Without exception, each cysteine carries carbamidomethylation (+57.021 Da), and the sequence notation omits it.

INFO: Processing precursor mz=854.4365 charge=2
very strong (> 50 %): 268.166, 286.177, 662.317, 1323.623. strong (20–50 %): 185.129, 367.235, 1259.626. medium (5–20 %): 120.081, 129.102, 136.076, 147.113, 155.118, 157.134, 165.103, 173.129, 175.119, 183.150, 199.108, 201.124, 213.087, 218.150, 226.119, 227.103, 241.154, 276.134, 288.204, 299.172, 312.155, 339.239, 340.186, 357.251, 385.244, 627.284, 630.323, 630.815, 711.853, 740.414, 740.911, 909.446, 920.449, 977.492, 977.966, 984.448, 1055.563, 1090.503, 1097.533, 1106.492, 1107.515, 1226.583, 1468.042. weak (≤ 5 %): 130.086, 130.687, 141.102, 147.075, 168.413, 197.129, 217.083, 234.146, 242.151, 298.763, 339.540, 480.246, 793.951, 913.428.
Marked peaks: -
Best hit: no reliable match

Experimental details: The sample was obtained from Mus musculus. Sample conditions: material: brain tryptic digest; dose: 100 ng peptide injected. Protein digestion was performed with trypsin. Tandem mass spectra were obtained on Q Exactive by means of HCD fragmentation.